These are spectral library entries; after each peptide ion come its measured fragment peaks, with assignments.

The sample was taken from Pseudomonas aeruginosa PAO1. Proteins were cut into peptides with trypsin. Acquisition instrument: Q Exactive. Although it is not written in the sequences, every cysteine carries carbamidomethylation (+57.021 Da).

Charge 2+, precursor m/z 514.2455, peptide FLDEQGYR
175.119 170 y1
209.104 140
215.140 120
233.164 760 a2
276.300 109
372.170 182
395.205 112 y3
471.236 174
523.265 165 y4
652.307 354 y5
767.332 999 y6
880.415 367 y7
Certainty: 0.99

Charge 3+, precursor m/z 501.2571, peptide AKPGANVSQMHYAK
155.081 473 int PG
159.076 125
175.119 185
183.113 105 b2-NH3
187.071 127
199.180 95
200.139 543 b2
201.123 113 y2-NH3
218.150 232 y2
226.118 512 int PGA
286.140 149
295.140 143
301.129 167 int HY
323.137 122
340.159 726 int PGAN
381.213 405 y3
434.878 137 y12^3
439.227 216 int PGANV
450.252 118
461.710 341
482.114 153
518.271 415 y4
617.339 150
647.261 162
649.313 218 y5
651.819 141 y12^2
652.318 490
716.404 214
864.401 999 y7
904.421 144
963.461 163 y8
Certainty: 0.99

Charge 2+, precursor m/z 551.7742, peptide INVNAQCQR
155.118 23
158.092 35 y1-NH3
169.097 62
175.119 142 y1
183.113 206
186.087 25 int NA
186.124 210 int NV-CO
197.092 25
200.103 17 int AQ
200.139 99 a2
211.107 208 b2-NH3
214.118 144 int NV
228.134 871 b2
269.124 19
272.070 22
282.181 51
285.156 24 int VNA
286.151 49 y2-NH3
289.095 43 int QC
303.178 66 y2
310.175 32 b3-NH3
311.135 20
314.144 34 int NAQ
327.202 73 b3
328.162 32 int NVN
379.198 48
382.173 23
399.198 17 int NVNA
424.219 18 b4-NH3
429.155 30
446.181 107 y3-NH3
463.208 230 y3
474.177 16 int NAQC
495.257 21 b5-NH3
512.283 19 b5
543.270 16
556.228 19
573.252 29 y4-H2O
574.239 66 y4-NH3
591.265 297 y4
601.249 15
645.273 33 y5-NH3
662.302 491 y5
672.283 30
742.297 42
759.317 121 y6-NH3
776.345 999 y6
784.398 17
786.331 26
787.314 88
858.390 58 y7-NH3
875.414 698 y7
885.395 60
886.393 61
955.406 49
972.430 93 y8-NH3
989.456 303 y8
1000.425 192
Certainty: 0.99